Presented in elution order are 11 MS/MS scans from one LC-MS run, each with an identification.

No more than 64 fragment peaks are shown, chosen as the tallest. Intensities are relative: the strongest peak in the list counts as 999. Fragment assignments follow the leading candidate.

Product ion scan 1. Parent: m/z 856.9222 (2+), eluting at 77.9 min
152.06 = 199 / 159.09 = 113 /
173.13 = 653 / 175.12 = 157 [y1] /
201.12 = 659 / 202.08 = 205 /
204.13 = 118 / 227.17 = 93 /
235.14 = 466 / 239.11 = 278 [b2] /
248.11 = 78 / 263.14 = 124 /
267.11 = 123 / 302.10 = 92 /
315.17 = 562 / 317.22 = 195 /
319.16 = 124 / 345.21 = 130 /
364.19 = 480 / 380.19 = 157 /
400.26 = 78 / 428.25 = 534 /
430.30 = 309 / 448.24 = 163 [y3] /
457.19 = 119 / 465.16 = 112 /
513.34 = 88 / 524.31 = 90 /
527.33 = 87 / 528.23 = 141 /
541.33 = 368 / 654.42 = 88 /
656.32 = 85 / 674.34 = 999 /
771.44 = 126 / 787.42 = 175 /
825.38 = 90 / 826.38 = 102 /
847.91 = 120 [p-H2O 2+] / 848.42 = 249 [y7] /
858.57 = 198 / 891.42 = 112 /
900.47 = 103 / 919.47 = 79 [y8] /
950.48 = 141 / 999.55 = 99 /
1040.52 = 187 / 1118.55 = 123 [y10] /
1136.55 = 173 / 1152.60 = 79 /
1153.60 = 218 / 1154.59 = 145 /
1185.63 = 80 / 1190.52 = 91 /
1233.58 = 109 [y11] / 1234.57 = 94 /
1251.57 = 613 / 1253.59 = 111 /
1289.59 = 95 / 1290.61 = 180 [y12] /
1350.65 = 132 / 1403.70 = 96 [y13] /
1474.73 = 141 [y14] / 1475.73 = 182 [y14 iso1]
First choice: HTALGDAQATAEVLC[+57.0215]R
Reliability: 90%
PTMs: carbamidomethylation on C15 | Intensity explained: 15% | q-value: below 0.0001 | Observed mass: 1711.830 Da | Residues the ladder does not order: H1-T2, A7-Q8, T10-V13, L14-C15
Likely co-fragmented peptide: TVYVNGEYLPETEAK, charge 2, m/z 856.92; its peaks: 201.12 -> b2, 364.19 -> b3, 674.34 -> y6, 787.42 -> y7, 950.48 -> y8, 1136.55 -> y10

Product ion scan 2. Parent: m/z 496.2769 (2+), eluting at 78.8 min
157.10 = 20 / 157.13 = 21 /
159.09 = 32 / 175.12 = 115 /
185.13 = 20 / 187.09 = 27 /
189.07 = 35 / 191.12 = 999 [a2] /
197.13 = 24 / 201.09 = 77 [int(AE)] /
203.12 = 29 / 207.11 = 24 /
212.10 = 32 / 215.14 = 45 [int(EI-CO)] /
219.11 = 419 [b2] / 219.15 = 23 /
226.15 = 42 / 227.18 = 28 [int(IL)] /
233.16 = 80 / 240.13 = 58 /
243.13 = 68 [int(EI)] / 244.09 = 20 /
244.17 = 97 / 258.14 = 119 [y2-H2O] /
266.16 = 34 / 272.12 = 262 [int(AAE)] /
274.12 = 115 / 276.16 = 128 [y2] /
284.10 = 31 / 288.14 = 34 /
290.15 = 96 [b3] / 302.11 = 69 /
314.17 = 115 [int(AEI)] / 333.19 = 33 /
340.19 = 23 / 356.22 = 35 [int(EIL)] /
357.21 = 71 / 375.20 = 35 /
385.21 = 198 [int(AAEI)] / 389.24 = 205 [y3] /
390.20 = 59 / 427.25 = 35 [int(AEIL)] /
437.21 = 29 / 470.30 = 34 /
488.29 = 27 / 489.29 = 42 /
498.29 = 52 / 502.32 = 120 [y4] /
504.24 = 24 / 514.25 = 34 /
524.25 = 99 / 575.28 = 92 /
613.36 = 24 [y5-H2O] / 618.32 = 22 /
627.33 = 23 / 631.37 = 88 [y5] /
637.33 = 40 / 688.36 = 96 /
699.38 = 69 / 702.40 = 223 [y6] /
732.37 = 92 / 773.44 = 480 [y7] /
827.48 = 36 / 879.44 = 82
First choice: AFAAEILEK
Reliability: 99%
PTMs: none | Intensity explained: 64% | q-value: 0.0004 | Observed mass: 990.539 Da | Residues the ladder does not order: A1-F2, E8-K9
Likely co-fragmented peptide: DWLAEAER, charge 2, m/z 495.24; its peaks: 175.12 -> y1, 302.11 -> b2, 375.20 -> y3, 504.24 -> y4, 575.28 -> y5, 688.36 -> y6

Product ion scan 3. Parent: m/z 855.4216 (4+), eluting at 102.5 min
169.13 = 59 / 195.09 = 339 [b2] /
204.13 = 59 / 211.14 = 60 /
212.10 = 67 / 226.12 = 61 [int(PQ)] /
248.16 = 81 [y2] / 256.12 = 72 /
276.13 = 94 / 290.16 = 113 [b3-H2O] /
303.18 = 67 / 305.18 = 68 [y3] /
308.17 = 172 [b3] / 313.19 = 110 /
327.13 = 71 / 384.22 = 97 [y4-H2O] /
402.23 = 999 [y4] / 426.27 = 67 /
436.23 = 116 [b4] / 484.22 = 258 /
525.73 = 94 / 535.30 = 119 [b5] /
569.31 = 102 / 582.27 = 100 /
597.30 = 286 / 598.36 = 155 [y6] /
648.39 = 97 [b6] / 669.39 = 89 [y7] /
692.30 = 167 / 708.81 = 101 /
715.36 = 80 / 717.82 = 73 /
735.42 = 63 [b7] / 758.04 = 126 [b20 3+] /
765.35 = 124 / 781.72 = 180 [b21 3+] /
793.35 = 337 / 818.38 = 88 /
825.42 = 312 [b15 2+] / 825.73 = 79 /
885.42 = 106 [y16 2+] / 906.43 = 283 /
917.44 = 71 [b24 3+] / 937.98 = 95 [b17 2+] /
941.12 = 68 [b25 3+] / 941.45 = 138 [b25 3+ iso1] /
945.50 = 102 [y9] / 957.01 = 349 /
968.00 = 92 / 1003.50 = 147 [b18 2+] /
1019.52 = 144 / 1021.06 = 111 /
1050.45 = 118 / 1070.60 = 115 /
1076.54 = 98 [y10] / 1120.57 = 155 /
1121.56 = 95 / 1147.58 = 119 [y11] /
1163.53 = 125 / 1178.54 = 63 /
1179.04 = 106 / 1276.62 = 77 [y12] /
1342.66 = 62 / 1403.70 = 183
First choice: HGIQVLSPQVGDRFDPQMHEAMFEAPVPGTK
Reliability: 99%
PTMs: none | Intensity explained: 48% | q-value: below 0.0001 | Observed mass: 3417.657 Da | Residues the ladder does not order: H1-G2, P8-D15, P16-Q17, F23-E24, P26-V27, T30-K31

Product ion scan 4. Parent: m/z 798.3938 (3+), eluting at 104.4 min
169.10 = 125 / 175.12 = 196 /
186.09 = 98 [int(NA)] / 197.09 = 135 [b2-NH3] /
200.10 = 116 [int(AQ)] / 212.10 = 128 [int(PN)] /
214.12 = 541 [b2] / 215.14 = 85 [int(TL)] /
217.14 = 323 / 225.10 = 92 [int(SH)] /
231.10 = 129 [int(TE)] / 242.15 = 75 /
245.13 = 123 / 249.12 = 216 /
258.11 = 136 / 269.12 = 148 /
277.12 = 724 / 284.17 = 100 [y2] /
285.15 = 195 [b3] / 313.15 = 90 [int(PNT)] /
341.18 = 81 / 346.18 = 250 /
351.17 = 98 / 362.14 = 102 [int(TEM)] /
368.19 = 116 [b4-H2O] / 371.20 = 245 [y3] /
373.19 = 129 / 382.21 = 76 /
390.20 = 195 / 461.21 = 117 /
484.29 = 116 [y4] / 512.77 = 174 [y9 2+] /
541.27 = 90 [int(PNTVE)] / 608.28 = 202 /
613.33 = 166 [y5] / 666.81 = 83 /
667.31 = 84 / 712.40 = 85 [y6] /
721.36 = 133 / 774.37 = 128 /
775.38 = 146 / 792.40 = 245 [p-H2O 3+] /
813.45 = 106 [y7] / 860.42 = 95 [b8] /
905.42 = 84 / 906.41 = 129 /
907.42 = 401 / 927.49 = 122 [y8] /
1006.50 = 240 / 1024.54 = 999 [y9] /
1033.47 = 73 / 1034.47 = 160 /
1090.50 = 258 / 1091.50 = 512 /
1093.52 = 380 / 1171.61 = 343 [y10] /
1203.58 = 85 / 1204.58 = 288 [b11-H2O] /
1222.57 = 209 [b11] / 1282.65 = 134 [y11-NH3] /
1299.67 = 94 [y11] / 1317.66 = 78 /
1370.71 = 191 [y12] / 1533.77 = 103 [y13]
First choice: VNATLTEMYAQFPNTVEISHK
Reliability: 90%
PTMs: none | Intensity explained: 48% | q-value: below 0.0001 | Observed mass: 2392.160 Da | Residues the ladder does not order: V1-N2, T4-M8, H20-K21
Likely co-fragmented peptide: FEILGGAMGENALDR, charge 2, m/z 796.89; its peaks: 175.12 -> y1, 277.12 -> b2, 390.20 -> b3, 774.37 -> y7, 905.42 -> y8, 1033.47 -> y10, 1090.50 -> y11, 1203.58 -> y12

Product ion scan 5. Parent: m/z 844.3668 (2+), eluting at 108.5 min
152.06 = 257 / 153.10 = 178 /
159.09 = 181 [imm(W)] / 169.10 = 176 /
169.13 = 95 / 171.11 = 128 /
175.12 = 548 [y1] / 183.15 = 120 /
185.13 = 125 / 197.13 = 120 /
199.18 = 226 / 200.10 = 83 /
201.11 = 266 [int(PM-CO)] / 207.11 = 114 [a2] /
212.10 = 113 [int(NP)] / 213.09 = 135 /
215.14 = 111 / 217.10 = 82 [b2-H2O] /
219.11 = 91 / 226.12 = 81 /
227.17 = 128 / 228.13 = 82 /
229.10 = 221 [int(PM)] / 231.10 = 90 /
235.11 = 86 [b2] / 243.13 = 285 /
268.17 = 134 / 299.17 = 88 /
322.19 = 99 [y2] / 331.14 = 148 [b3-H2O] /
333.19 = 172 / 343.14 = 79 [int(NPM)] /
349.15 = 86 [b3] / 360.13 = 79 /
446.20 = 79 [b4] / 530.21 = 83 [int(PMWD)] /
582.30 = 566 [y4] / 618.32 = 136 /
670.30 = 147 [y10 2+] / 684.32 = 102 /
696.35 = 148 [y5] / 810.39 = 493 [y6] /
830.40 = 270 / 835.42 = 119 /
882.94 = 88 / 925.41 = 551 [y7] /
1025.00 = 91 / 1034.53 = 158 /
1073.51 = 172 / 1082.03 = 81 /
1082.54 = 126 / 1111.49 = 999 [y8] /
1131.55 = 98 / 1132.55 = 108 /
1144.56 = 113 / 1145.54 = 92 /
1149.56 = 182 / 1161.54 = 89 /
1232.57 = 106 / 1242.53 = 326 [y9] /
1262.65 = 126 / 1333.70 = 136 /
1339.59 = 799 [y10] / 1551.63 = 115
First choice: FSNPMWDNNPYFR
Reliability: 99%
PTMs: none | Intensity explained: 53% | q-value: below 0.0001 | Observed mass: 1686.719 Da | Residues the ladder does not order: F1-S2, P10-Y11

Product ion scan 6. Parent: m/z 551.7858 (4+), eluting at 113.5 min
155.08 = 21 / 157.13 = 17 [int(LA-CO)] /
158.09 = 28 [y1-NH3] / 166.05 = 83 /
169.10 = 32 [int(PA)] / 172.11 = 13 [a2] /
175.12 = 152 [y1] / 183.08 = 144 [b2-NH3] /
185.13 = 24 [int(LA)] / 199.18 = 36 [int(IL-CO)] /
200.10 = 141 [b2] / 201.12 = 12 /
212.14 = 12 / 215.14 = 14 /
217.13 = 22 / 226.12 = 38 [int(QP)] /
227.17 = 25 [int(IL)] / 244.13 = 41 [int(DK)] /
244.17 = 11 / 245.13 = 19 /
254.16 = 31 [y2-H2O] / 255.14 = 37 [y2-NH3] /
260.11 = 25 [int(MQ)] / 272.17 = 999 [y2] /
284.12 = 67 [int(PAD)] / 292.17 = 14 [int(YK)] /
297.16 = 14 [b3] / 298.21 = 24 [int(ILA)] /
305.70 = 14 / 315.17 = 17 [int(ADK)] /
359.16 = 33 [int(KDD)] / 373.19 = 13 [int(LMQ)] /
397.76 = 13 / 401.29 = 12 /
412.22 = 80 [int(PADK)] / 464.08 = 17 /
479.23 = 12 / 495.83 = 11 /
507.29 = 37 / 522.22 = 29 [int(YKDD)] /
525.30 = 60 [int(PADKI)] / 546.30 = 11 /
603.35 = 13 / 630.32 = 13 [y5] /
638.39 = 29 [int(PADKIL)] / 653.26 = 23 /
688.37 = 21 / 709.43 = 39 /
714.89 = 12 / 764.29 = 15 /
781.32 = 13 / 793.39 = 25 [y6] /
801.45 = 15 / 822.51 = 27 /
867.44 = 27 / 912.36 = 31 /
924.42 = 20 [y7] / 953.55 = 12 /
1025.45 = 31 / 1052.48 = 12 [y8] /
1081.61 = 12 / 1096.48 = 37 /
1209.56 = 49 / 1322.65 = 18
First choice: AQPADKILALMQMYKDDPR
Reliability: 90%
PTMs: none | Intensity explained: 76% | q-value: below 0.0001 | Observed mass: 2203.114 Da | Residues the ladder does not order: A1-Q2, A4-M11, K15-D17

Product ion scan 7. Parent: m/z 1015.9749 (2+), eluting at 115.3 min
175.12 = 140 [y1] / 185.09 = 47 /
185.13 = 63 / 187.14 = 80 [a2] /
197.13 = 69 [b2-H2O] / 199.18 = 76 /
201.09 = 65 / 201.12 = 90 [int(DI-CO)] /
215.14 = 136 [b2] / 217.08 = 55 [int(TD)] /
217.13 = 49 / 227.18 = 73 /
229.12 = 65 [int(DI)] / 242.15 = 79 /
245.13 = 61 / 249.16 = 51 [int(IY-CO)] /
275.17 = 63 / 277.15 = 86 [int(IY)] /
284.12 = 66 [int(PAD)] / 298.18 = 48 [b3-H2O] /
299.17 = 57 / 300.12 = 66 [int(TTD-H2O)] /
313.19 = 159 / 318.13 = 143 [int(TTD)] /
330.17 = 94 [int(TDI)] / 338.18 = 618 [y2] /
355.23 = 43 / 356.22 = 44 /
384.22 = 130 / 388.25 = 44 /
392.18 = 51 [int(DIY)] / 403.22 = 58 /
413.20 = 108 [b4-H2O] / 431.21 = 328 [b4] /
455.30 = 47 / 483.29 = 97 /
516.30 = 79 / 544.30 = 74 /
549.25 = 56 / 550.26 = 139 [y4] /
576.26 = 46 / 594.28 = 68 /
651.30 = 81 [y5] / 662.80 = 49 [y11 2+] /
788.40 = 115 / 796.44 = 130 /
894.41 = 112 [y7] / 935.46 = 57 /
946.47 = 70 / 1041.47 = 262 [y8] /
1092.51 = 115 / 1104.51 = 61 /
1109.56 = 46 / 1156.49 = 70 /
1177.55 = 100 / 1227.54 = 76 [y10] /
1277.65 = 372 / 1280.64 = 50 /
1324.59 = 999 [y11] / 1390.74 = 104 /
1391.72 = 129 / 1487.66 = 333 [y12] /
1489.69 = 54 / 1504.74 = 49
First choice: LTTDIYPADFGWTPDYR
Reliability: 99%
PTMs: none | Intensity explained: 58% | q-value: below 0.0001 | Observed mass: 2029.935 Da | Residues the ladder does not order: L1-T2, T3-D4, A8-D9, G11-W12, P14-D15

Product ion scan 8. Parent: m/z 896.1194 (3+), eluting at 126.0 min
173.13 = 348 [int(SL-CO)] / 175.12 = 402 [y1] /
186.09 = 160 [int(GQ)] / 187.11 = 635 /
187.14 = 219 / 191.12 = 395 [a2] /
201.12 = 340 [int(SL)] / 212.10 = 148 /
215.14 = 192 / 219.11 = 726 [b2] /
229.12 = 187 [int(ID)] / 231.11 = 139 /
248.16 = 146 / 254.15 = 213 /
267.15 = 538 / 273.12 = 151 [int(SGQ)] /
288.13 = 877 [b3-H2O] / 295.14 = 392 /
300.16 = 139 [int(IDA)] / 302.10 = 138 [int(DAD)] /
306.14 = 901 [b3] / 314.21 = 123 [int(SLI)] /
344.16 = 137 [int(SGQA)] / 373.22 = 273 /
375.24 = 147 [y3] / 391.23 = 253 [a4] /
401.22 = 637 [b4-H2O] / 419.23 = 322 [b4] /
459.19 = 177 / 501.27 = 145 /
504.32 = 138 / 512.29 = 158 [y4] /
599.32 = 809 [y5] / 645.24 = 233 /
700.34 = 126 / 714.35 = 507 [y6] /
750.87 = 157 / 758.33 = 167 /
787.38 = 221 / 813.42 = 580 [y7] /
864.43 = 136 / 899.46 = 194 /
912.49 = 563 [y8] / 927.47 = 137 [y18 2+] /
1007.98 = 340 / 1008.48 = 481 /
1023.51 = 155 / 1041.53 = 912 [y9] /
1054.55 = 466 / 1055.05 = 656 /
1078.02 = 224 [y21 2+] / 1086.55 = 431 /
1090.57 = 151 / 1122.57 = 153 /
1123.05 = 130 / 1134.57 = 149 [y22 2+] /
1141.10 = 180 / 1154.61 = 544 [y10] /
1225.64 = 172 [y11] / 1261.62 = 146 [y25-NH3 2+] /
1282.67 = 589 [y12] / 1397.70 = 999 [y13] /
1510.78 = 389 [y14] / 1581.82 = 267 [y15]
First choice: FASLIDADSGQAIDGAIEVVDSHTVR
Reliability: 99%
PTMs: none | Intensity explained: 64% | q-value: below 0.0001 | Observed mass: 2685.336 Da | Residues the ladder does not order: F1-A2, D6-D8, S9-Q11, T24-V25

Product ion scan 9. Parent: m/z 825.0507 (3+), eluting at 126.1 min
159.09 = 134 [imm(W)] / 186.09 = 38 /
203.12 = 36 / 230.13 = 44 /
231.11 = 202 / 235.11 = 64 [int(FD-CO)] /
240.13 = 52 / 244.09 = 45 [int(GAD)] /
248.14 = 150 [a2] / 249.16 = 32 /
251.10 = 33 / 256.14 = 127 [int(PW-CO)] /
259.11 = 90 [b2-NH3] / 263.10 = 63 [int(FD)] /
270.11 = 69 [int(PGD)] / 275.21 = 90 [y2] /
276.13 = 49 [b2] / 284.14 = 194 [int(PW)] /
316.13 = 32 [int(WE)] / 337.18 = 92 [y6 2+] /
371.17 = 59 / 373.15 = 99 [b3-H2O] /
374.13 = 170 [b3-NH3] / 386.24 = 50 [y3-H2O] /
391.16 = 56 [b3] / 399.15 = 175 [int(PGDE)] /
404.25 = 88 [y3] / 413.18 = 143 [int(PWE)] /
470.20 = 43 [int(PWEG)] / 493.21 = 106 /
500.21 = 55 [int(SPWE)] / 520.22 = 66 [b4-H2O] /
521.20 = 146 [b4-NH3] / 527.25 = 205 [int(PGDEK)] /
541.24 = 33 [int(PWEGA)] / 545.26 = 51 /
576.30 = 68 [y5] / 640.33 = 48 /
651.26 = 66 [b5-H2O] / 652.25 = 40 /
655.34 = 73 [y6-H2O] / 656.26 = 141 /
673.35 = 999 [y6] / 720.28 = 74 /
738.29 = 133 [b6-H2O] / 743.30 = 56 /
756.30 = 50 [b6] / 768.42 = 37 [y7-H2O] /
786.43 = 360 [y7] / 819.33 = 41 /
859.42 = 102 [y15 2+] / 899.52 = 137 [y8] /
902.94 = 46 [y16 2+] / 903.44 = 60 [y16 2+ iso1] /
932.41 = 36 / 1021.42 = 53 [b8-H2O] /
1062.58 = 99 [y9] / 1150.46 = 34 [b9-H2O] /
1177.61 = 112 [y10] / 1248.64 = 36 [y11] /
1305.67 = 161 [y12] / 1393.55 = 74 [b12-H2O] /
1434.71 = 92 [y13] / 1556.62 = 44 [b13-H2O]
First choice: QFDFMSPWEGADYILPGDEKK
Reliability: 99%
PTMs: none | Intensity explained: 83% | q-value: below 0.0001 | Observed mass: 2472.130 Da | Residues the ladder does not order: Q1-F2, F4-M5, P7-W8, G17-D18

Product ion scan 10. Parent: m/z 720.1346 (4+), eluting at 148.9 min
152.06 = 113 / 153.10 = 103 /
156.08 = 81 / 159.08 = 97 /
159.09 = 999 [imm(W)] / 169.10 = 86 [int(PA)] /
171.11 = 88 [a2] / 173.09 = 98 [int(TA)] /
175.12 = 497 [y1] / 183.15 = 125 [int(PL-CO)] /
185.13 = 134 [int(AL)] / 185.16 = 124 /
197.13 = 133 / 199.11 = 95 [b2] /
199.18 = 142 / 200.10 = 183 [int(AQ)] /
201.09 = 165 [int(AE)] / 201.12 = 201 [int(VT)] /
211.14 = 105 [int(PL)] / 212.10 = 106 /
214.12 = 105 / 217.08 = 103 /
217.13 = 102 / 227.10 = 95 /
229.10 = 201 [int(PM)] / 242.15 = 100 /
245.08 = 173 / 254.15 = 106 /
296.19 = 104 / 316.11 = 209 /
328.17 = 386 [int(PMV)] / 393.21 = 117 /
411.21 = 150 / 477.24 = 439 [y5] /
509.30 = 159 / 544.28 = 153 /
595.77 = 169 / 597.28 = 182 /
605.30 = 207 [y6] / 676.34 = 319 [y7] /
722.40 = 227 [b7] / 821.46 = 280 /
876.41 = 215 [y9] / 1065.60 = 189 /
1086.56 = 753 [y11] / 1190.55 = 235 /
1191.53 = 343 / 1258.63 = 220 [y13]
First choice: TPPALIEVLTAWPMVTAPLAEAQSGASR
Reliability: 90%
PTMs: none | Intensity explained: 59% | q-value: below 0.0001 | Observed mass: 2876.509 Da | Residues the ladder does not order: T1-P2, P3-E7, V8-V15, T16-A17, P18-L19, A20-E21, S24-S27

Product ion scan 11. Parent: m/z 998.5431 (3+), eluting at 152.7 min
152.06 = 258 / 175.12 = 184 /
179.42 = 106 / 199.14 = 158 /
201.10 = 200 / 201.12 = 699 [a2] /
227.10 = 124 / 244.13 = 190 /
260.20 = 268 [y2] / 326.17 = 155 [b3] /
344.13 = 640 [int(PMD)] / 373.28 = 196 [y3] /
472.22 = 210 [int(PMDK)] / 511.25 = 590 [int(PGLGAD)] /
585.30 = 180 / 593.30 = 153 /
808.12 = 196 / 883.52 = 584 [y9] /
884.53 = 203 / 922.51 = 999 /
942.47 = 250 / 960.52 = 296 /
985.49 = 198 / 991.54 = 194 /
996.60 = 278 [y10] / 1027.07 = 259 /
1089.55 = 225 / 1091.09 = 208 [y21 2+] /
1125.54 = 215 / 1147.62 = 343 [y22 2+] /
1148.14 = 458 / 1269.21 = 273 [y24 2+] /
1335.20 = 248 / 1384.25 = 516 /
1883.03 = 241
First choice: DLPMDKLEAMIRPATLSDLPGLGADILK
Reliability: 90%
PTMs: none | Intensity explained: 42% | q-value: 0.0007 | Observed mass: 2992.607 Da | Residues the ladder does not order: D1-P3, D5-K6, E8-D18, P20-D25, L27-K28

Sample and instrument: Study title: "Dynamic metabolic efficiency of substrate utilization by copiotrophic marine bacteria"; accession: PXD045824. The study's record names Alteromonas macleodii and Ruegeria pomeroyi DSS-3. Sample details: strain: DSS-3; material: cells; medium: glucose + acetate. Proteolysis was carried out with trypsin. Recorded on Orbitrap Fusion.